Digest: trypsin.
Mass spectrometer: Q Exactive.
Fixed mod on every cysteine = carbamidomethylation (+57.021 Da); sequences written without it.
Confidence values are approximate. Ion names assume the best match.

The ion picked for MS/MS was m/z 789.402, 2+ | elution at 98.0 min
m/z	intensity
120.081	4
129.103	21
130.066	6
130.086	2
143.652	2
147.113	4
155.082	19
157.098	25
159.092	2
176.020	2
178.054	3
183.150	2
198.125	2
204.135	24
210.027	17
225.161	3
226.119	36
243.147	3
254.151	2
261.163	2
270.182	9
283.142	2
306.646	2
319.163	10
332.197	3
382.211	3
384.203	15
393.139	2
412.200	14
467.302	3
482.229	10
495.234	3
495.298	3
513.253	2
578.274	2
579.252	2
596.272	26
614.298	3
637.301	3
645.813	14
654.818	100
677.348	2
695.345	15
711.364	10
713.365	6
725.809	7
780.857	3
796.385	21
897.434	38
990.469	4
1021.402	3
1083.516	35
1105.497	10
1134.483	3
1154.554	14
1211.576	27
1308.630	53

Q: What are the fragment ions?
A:
y1+ +K 147.113
y2+ +G 204.135
y3+ +D 319.163
y4+ +Y 482.229
y5+ +N 596.272
y6+ +V 695.345
y7+ +T 796.385
y8+ +T 897.434
y9+ +W 1083.516
y10+ +A 1154.554
y11+ +G 1211.576
y12+ +P 1308.630
y12++ 654.818
y13++ +L 711.364
b2+ +GV 157.098
b3+ +L 270.182
b6+ +PGA 495.298
y1-NH3+ 130.086
y12-H2O++ 645.813
a2+ 129.103
a6+ 467.302
int. PG 155.082
int. PGA 226.119
int. PGAW 412.200
int. PGAWTT 614.298
immonium W 159.092

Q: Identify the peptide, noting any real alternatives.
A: GVLPGAWTTVNYDGK
Probability: 99%